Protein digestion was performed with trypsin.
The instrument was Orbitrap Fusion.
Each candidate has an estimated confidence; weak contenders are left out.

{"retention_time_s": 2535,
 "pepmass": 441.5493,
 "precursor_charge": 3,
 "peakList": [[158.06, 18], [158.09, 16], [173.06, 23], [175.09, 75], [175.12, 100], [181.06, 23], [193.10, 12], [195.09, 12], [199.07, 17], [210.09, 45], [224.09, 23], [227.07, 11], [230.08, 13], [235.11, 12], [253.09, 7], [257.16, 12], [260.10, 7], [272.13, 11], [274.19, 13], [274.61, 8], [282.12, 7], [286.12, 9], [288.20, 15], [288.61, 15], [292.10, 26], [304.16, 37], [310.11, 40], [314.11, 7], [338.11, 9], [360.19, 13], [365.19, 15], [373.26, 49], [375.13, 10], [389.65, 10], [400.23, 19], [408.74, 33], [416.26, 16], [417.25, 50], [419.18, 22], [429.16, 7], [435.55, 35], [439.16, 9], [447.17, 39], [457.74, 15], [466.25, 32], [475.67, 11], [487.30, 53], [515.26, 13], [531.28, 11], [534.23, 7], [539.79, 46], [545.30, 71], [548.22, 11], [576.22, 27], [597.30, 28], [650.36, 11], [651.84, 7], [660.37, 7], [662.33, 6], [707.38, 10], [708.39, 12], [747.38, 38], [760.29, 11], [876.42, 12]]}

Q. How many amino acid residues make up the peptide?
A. 10 residues long.

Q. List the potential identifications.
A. EDFDRDKLER (very strong)

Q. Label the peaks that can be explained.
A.
m/z 158.09: y1-NH3
m/z 175.12: y1
m/z 227.07: b2-H2O
m/z 304.16: y2
m/z 360.19: y8 3+
m/z 400.23: y6-NH3 2+
m/z 408.74: y6 2+
m/z 417.25: y3
m/z 435.55: p-H2O 3+
m/z 457.74: y7-NH3 2+
m/z 466.25: y7 2+
m/z 515.26: int DRDK
m/z 531.28: y8-NH3 2+
m/z 534.23: int DFDR
m/z 539.79: y8 2+
m/z 597.30: y9 2+
m/z 660.37: y5
m/z 760.29: b6-H2O
Looks chimeric with: DGGYAQIR [z=2] - b2 173.06, b3 230.08, y2 288.20, y3 416.26, y4 487.30, y5 650.36, y6 707.38